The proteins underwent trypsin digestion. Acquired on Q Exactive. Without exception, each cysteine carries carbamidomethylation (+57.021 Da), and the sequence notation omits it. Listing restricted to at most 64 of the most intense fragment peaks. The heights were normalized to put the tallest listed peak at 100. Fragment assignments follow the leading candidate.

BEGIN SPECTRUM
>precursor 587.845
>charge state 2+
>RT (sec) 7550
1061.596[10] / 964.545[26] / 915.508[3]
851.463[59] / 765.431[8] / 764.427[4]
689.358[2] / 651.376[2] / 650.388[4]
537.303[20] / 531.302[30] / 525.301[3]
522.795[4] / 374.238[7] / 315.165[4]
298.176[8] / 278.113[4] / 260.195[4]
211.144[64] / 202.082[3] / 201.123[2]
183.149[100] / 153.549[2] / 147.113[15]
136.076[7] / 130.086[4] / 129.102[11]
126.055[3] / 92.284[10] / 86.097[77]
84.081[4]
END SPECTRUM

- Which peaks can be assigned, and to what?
  y1+ 147.113, y2+ 260.195, y3+ 374.238, y4+ 537.303, y5+ 650.388, y6+ 764.427, y7+ 851.463, y8+ 964.545, y9+ 1061.596, y9++ 531.302, b2+ 211.144, b5+ 525.301, b8+ 915.508, y1-H2O+ 129.102, y1-NH3+ 130.086, y9-NH3++ 522.795, a2+ 183.149, internal-IS 201.123, internal-SN 202.082, internal-YN 278.113, internal-PIS 298.176, internal-ISN 315.165, immonium K-NH3 84.081, immonium L/I 86.097, immonium Y 136.076

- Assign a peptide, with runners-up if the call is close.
  1) LPISNIYNIK	99%

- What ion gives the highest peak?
  Peak at m/z 183.149, assigned a2+: the first 2 residues (LP), charge 1+, minus CO.